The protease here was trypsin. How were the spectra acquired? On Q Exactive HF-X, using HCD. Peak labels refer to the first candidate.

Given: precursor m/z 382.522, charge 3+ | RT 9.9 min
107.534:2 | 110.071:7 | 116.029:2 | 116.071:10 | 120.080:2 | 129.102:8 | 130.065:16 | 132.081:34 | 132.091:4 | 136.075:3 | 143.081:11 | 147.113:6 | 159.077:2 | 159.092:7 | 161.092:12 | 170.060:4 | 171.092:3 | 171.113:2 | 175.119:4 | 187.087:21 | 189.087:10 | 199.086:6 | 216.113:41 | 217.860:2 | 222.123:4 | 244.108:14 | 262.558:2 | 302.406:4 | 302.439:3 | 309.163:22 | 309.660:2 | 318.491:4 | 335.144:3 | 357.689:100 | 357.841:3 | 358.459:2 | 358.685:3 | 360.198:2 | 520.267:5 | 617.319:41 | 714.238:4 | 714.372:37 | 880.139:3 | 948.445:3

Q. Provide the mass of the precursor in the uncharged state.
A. 1144.544 Da, the result of (m/z minus 1.00728) times 3.

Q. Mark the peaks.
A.
175.119  y1 +R
520.267  y3 +K(cam)C(cam)
617.319  y4 +P
309.163  y4(2+)
714.372  y5 +P
357.689  y5(2+)
244.108  b2 +GW
216.113  a2
161.092  internal ST-CO
189.087  internal ST
159.092  imm W

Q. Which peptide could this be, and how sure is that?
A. GWSTPPK(cam)C(cam)R
Assignment confidence: good, 90%

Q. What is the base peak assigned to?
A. The peak at m/z 357.689 belongs to y5(2+), i.e. the last 5 residues (PPKCR), charge 2+.

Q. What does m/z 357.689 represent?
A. m/z 357.689 = y5(2+); the last 5 residues (PPKCR), charge 2+.

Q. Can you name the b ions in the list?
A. b2.